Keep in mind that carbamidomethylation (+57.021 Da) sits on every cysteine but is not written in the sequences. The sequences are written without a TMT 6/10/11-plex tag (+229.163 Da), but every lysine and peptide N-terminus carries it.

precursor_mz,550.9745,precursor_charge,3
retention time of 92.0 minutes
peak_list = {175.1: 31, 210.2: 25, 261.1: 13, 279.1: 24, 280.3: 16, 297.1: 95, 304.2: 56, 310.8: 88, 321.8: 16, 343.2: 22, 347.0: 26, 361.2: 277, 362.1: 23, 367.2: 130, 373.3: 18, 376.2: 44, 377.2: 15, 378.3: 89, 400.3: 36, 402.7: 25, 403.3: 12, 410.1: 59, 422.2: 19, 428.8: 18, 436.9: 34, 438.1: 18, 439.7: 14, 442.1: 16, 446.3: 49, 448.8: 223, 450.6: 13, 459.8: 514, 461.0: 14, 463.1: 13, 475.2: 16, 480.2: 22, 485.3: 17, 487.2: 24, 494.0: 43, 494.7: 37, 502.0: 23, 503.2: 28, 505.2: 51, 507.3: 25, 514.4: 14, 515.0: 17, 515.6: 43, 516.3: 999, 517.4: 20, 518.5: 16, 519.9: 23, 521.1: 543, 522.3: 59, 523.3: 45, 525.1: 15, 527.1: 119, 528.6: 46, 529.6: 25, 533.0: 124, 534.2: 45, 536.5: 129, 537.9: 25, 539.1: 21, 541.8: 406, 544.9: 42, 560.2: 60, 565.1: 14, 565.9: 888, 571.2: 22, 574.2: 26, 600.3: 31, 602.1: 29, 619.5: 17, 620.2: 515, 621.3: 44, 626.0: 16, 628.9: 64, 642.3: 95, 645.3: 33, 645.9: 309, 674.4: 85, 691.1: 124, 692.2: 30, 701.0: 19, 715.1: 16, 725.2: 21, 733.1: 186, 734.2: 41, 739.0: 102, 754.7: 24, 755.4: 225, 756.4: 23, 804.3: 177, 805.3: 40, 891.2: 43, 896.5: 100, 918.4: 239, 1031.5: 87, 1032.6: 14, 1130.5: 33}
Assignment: LVEALYLVCGER (near certain)
Mods: only the fixed ones
Chemical formula: C71[13C]4H124N17[15N]O21S
Error: +0.2 ppm
Cleavages seen: 9 of 11
Measured neutral mass: 1649.902 Da
Order not fixed by the main ion series: V2-A4
Peak assignments:
- 175.1: y1
- 304.2: y2
- 310.8: y5(2+)
- 343.2: b1
- 361.2: y3
- 362.1: y3 iso1
- 367.2: y6(2+)
- 378.3: b5(2+)
- 448.8: y7(2+)
- 459.8: b6(2+)
- 503.2: y4-H2O
- 505.2: y8(2+)
- 516.3: b7(2+)
- 521.1: y4
- 522.3: y4 iso1
- 565.9: b8(2+)
- 620.2: y5
- 621.3: y5 iso1
- 642.3: b4
- 645.9: b9(2+)
- 674.4: b10(2+)
- 733.1: y6
- 734.2: y6 iso1
- 739.0: b11(2+)
- 755.4: b5
- 756.4: b5 iso1
- 918.4: b6
- 1031.5: b7
- 1032.6: b7 iso1
- 1130.5: b8

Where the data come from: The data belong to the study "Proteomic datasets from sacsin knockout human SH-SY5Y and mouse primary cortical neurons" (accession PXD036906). Sample origin: Mus musculus. The study asks how loss of sacsin, the protein mutated in the inherited cerebellar ataxia ARSACS, causes cellular deficits. Sacsin knockout and wild type human SH-SY5Y cells and mouse primary cortical neurons were profiled by proteome, phosphoproteome, kinome and surfaceome analyses. The single run here is a TMT-multiplexed primary neuron proteome search result that combines both genotypes. Peptides were generated by digestion with trypsin. The fragmentation method was CID. Expect fragment mass errors of up to 0.5 m/z.